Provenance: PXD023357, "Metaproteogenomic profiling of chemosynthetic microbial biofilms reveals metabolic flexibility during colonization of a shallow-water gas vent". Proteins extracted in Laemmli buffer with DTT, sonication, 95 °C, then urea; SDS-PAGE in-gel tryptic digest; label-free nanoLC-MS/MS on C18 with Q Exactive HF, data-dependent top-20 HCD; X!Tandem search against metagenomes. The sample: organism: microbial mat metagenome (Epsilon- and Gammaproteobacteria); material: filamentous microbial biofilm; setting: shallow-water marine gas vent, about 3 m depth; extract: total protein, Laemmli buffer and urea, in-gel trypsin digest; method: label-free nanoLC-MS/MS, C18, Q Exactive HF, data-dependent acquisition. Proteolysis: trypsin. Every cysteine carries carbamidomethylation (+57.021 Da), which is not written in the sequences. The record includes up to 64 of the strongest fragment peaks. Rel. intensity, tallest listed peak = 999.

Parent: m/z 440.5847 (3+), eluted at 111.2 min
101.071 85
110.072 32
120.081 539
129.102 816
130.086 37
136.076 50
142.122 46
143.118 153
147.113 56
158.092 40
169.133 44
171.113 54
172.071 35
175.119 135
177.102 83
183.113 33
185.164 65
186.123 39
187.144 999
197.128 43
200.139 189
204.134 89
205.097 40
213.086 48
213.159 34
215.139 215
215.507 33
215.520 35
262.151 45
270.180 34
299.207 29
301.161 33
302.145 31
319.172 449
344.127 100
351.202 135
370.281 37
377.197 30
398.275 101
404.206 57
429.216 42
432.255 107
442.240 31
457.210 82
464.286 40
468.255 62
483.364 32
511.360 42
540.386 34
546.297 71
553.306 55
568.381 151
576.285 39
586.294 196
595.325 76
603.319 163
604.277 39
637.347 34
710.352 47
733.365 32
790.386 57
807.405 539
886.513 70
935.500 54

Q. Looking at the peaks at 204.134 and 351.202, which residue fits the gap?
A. The residue mass of phenylalanine (F) is 147.068, which matches the gap of 147.068.

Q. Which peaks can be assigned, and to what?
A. 147.113 -> y1 +K, 204.134 -> y2 +G, 351.202 -> y3 +F, 464.286 -> y4 +L, 595.325 -> y5 +M, 710.352 -> y6 +D, 807.405 -> y7 +P, 404.206 -> y7 2+, 935.500 -> y8 +K, 468.255 -> y8 2+, 553.306 -> y10 2+ +VA, 215.139 -> b2 +TL, 129.102 -> y1-H2O, 130.086 -> y1-NH3, 186.123 -> y2-H2O, 790.386 -> y7-NH3, 197.128 -> b2-H2O, 187.144 -> a2, 143.118 -> internal-VA-CO, 171.113 -> internal-VA, 177.102 -> internal-FG-CO, 185.164 -> internal-LV-CO, 200.139 -> internal-AK, 205.097 -> internal-FG, 213.086 -> internal-PD, 213.159 -> internal-LV, 344.127 -> internal-PDM, 457.210 -> internal-PDML, 604.277 -> internal-PDMLF, 120.081 -> immonium F

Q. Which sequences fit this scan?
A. TLVAKPDMLFGK
Reliability: firm, 99%
Other possibilities: none
Likely co-fragmented peptide: KLGVIGFGNIGSR, charge 3, m/z 439.93; its peaks: 175.119 -> y1, 262.151 -> y2, 299.207 -> b3, 319.172 -> y3, 398.275 -> b4, 432.255 -> y4, 511.360 -> b5, 546.297 -> y5, 568.381 -> b6, 603.319 -> y6, 886.513 -> b9